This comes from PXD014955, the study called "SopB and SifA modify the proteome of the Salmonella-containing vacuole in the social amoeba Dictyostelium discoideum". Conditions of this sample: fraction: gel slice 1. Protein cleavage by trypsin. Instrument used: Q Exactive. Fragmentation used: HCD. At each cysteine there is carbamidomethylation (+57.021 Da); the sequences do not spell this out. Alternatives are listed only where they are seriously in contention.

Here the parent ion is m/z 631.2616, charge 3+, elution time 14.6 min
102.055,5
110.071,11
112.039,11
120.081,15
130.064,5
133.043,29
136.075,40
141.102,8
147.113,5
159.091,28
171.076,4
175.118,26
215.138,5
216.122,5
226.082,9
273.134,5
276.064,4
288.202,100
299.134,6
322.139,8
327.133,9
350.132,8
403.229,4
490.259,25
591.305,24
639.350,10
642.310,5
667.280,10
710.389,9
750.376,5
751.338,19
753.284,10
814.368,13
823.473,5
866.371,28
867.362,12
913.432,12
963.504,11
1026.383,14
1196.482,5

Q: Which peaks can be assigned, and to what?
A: 288.202 = y2 | 133.043 = Imm-C(cam) | 159.091 = Imm-W | 866.371 = b7 | 175.118 = y1 | 490.259 = y4 | 591.305 = y5 | 751.338 = y6 | 1026.383 = y8 | 110.071 = Imm-H | 667.280 = y11++ | 753.284 = b6 | 226.082 = b2-H2O | 1196.482 = y10 | 102.055 = a1 | 403.229 = y3 | 276.064 = internal-CD

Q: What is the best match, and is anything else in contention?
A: [Acetyl]-SNWEHGLCDCTSDIR [confident, 99%]

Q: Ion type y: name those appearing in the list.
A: y1, y2, y3, y4, y5, y6, y8, y10 and y11.

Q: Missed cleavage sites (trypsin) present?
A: No, none.

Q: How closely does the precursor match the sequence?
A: Since the calculated m/z is 631.2614, the error works out to +0.3 ppm.

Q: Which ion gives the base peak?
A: Ion: y2. m/z: 288.202. Corresponds to the last 2 residues (IR), charge 1+.